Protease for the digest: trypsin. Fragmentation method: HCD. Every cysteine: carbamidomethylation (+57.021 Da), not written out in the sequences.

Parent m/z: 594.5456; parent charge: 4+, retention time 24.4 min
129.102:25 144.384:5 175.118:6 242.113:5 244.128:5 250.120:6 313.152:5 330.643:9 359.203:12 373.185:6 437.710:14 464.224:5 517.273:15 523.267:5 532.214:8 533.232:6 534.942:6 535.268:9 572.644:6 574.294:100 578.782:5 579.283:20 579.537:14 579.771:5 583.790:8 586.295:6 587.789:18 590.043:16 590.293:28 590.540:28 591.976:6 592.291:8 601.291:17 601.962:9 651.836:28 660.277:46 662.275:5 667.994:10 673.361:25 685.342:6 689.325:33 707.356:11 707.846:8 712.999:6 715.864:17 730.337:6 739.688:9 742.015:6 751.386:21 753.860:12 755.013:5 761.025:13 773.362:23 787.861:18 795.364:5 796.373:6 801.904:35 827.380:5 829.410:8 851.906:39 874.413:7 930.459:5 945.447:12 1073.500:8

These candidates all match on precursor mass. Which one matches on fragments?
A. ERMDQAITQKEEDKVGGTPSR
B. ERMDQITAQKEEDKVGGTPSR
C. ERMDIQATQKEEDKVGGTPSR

(B)

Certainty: 0.99
Peaks accounted for: 175.118 is y1 | 244.128 is int(DK) | 313.152 is int(GGTP) | 330.643 is b5^2+ | 359.203 is y3 | 437.710 is b7^2+ | 464.224 is b8-H2O^2+ | 517.273 is y5 | 523.267 is y10^2+ | 532.214 is b4 | 534.942 is y15^3+ | 574.294 is y6 | 578.782 is y11-H2O^2+ | 587.789 is y11^2+ | 590.043 is p-H2O^4+ | 590.293 is p-NH3^4+ | 590.540 is p-NH3^4+ isotope | 592.291 is b10-H2O^2+ | 651.836 is y12^2+ | 660.277 is b5 | 673.361 is y7 | 707.356 is y13-NH3^2+ | 715.864 is y13^2+ | 730.337 is b12^2+ | 751.386 is y14^2+ | 773.362 is b6 | 787.861 is b13^2+ | 801.904 is y15^2+ | 851.906 is b14^2+ | 874.413 is b7 | 945.447 is b8 | 1073.500 is b9